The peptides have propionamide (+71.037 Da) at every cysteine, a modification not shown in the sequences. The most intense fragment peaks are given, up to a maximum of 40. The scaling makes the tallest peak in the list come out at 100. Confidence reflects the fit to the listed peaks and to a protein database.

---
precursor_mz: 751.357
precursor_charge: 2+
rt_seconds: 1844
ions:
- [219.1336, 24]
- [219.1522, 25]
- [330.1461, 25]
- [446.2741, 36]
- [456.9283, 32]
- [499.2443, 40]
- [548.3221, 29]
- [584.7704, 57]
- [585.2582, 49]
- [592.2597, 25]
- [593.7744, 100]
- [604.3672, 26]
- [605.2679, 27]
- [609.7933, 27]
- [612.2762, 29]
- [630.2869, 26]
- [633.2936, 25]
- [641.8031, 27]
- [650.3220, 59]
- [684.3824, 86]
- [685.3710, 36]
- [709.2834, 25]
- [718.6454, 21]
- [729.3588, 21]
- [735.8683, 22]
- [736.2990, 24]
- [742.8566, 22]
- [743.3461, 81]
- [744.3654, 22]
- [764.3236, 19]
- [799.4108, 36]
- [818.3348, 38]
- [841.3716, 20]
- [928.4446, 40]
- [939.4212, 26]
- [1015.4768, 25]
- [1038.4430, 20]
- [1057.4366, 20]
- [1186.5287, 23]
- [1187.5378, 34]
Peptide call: AMLGNSEDHTALSR 99%
Elemental formula: C60H100N20O23S
Calculated monoisotopic mass: 1500.6991 Da
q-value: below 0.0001
Protein: Sorting nexin-2 (SNX2, O60749)
Position in protein: 349-362
Cleavage: one end was not made by the enzyme
Residues the ladder does not order: A1-M2, G4-N5, H9-T10, A11-R14
Marked peaks:
* 446.2741 = y4
* 684.3824 = y6
* 799.4108 = y7
* 928.4446 = y8
* 1015.4768 = y9
* 1186.5287 = y11
* 593.7744 = y11^2+
* 650.3220 = y12^2+
* 818.3348 = b8
* 499.2443 = y9-18^2+
* 584.7704 = y11-18^2+
* 585.2582 = y11-17^2+
* 641.8031 = y12-17^2+
* 1038.4430 = b10-18
* 612.2762 = b12-17^2+
* 742.8566 = p-17^2+
* 1187.5378 = y11 isotope

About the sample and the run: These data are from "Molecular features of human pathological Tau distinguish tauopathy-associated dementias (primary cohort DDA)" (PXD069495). The material is from Homo sapiens. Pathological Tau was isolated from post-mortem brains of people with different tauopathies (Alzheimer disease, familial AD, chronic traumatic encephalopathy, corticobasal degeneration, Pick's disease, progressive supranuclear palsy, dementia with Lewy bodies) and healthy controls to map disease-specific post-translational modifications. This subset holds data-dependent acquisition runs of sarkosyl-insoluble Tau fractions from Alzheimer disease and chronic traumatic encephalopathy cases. The protease used was trypsin. MS/MS acquired on timsTOF Pro.